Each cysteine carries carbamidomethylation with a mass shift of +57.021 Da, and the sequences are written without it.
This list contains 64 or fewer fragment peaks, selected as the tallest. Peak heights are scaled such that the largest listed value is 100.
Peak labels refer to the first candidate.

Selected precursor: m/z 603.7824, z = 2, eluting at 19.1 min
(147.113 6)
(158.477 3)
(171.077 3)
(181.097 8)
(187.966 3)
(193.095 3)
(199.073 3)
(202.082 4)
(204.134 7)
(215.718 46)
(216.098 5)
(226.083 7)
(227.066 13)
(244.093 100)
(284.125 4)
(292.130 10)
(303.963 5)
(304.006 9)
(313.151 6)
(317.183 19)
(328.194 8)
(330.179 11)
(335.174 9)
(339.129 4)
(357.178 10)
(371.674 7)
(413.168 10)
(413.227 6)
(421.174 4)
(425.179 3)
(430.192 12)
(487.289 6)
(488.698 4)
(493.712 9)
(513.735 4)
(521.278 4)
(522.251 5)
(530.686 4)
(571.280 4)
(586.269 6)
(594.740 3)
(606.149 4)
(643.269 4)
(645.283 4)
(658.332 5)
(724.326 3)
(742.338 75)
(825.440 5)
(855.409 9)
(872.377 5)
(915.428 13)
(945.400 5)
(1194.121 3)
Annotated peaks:
* 147.113 = y1 +K
* 204.134 = y2 +G
* 335.174 = y3 +M
* 521.278 = y5 +SV
* 658.332 = y6 +H
* 915.428 = y8 +EQ
* 522.251 = y9++ +Q
* 292.130 = b2 +YQ
* 421.174 = b3 +E
* 872.377 = b7
* 513.735 = y9-NH3++
* 493.712 = b8-NH3++
What it could be: {"YQEQHSVMGK": "99%"}
Modified residues: none
Molecular formula: C51H79N15O17S
Backbone bonds with an ion: 8 of 9
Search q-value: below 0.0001
Observed mass: 1205.550 Da
Order not fixed by the main ion series: S6-V7

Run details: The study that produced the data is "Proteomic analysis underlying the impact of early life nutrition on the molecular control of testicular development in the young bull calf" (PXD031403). Biological source: Bos taurus. Digestion: trypsin. Precursors were fragmented using HCD; instrument: Q Exactive.